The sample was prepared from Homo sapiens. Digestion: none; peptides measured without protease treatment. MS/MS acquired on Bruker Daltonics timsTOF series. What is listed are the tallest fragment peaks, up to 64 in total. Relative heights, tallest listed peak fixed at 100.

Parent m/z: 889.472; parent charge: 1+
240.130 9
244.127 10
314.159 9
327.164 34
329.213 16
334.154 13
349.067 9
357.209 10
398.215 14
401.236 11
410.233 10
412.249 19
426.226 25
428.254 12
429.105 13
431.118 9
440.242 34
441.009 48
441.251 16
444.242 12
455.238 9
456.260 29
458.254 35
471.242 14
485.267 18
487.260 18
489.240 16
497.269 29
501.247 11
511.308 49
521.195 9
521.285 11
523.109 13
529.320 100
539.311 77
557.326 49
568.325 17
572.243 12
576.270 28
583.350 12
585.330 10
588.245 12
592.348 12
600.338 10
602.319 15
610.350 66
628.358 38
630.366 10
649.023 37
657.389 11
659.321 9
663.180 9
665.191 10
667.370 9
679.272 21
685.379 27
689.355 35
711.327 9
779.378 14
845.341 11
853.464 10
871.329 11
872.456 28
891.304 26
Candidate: TVLSGVAGW (99%)
Modified residues: none | Formula: C41H64N10O12 | Calculated mass: 888.4705 Da | Intensity explained: 43% | Bond coverage: 7 of 8 | Source protein: Progestin and adipoQ receptor family member 4 (PAQR4, Q8N4S7) | Location: 154-162 | Precursor neutral mass: 888.465 Da | Order taken from the database: T1-V2
Matched peaks: 244.127 = SGV internal, 357.209 = VLSG internal, 401.236 = b4, 440.242 = b5-H2O, 441.251 = b5-H2O M+1, 458.254 = b5, 489.240 = y5, 529.320 = a6, 539.311 = b6-H2O, 557.326 = b6, 576.270 = y6, 610.350 = b7-H2O, 628.358 = b7, 657.389 = a8, 667.370 = b8-H2O, 685.379 = b8, 689.355 = y7